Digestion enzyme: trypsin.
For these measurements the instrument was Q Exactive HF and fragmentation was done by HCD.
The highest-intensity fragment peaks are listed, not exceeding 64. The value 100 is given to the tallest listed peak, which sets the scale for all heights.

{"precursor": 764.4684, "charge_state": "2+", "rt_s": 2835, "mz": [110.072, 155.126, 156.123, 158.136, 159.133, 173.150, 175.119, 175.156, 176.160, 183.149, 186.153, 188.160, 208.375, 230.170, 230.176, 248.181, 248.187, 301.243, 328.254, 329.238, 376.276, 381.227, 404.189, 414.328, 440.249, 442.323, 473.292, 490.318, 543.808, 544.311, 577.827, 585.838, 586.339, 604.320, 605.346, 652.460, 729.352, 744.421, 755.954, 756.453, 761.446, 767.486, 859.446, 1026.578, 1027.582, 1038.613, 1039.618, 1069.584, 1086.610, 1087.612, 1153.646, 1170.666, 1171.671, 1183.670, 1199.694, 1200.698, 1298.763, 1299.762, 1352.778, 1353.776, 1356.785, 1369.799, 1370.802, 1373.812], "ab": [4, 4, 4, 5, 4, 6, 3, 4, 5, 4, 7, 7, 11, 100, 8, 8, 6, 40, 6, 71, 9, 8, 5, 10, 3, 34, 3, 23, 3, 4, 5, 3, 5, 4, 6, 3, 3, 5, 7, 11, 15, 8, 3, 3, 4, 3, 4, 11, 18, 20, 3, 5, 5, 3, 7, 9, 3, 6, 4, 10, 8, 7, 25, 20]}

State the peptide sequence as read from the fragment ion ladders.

Precursor record: m/z 764.4684 | charge 2+ | neutral mass 1526.922 Da.

y-ion series, C-terminus onward, starting at 19.018 (water plus a proton):
y1 376.276: +357.258 = K(+229.16)
y2 490.318: +114.042 = N
y3 605.346: +115.028 = D
y4 761.446: +156.100 = R
y 1086.610: +325.164 = a gap (residues unknown)
y 1199.694: +113.084 = L/I
From the final y ion to the whole peptide (MH+): 328.24 = V with the terminal +229.16

b series, N-terminal residue first, counted from a proton (1.007):
b1 329.238: +328.231 = V with the terminal +229.16
b2 442.323: +113.085 = L/I
b4 652.460: +210.137 = possibly L/I + P (order not shown)
b5 767.486: +115.026 = D
b7 1038.613: +271.127 = possibly D + R (order not shown)
Spacing between the final b ion and MH+ minus water: 471.31 = possibly K(+229.16) + N (order not shown)

Combined: [TMT6plex]-VL<gap 210.137>DRDNK[TMT6plex]. These steps give only the mass of each gap. L is written for L/I.

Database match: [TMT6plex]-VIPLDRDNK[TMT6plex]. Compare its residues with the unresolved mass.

210.137: PL, 210.137 by calculation
Peptide mass: 1526.919 Da (calculated).

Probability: 99%
Labelled peaks:
mz,ion
376.276,y1 +K[TMT6plex]
490.318,y2 +N
605.346,y3 +D
761.446,y4 +R
381.227,y4^2+
1086.610,y7 +PLD
543.808,y7^2+
1199.694,y8 +I
329.238,b1 +[TMT6plex]-V
442.323,b2 +I
652.460,b4 +PL
767.486,b5 +D
1038.613,b7 +RD
473.292,y2-NH3
744.421,y4-NH3
859.446,y5-NH3
1069.584,y7-NH3
301.243,a1
414.328,a2
755.954,p-NH3^2+
230.170,tag ion
756.453,p-NH3^2+ isotope
1087.612,y7 isotope
1200.698,y8 isotope